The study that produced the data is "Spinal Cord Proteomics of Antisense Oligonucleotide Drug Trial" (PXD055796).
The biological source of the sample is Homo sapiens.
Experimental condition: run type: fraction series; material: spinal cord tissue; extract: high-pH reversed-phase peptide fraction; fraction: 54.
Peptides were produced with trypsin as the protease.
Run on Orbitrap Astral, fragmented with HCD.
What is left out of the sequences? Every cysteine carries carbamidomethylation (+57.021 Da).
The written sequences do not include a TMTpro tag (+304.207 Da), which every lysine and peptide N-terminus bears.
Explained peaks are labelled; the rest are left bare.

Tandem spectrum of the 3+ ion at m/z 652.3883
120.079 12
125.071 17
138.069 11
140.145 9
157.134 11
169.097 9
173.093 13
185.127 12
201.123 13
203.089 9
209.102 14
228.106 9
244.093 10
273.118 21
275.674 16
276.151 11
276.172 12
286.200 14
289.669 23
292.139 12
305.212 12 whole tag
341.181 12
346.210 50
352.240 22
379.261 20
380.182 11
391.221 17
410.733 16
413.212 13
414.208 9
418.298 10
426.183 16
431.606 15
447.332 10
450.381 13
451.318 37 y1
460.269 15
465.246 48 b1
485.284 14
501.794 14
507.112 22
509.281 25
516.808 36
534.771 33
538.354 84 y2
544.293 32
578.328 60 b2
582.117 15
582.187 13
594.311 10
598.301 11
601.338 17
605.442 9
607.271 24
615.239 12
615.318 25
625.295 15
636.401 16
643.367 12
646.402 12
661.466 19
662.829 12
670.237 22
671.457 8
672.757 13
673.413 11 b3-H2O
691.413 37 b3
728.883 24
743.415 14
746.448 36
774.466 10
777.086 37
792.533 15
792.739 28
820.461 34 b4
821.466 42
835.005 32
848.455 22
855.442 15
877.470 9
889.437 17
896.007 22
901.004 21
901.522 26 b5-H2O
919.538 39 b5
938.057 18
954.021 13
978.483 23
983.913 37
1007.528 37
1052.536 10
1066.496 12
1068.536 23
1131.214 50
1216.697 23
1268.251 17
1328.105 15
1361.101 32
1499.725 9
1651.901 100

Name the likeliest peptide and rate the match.
CIIEVLSNALSK
Estimated confidence: confident, 99%

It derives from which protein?
Secretogranin-1 (CHGB, P05060), residues 36 to 47.

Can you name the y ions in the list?
y1 and y2.

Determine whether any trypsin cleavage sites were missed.
The peptide contains none.